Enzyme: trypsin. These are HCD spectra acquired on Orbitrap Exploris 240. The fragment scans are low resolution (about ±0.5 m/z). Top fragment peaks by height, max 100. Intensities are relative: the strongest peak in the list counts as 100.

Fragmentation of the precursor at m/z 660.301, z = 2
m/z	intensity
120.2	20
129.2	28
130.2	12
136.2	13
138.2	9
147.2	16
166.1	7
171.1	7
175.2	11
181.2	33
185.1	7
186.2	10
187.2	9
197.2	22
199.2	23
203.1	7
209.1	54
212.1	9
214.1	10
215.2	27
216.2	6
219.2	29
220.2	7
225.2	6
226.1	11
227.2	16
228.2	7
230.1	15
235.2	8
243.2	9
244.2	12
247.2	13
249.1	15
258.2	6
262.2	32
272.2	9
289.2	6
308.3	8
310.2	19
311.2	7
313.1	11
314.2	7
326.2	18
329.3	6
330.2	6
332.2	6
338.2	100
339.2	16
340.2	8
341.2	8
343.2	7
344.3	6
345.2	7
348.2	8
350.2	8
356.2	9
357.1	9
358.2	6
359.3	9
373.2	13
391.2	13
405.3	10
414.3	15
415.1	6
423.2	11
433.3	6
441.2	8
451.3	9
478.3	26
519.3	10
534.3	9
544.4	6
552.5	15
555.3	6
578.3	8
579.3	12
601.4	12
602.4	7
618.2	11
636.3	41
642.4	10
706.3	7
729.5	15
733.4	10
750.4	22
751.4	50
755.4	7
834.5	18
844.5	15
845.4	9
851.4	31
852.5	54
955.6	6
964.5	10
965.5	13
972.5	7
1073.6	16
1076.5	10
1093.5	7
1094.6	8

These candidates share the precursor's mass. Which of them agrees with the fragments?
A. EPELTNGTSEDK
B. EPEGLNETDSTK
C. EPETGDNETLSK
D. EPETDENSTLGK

Answer: A

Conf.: confident
Peak identities: y1+ +K at 147.2, y2+ +D at 262.2, y3+ +E at 391.2, y4+ +S at 478.3, y5+ +T at 579.3, y6+ +G at 636.3, y7+ +N at 750.4, y8+ +T at 851.4, y9+ +L at 964.5, y10+ +E at 1093.5, b2+ +EP at 227.2, b3+ +E at 356.2, y1-H2O+ at 129.2, y2-H2O+ at 244.2, y10-NH3+ at 1076.5, b2-H2O+ at 209.1, b3-H2O+ at 338.2, b4-H2O+ at 451.3, a2+ at 199.2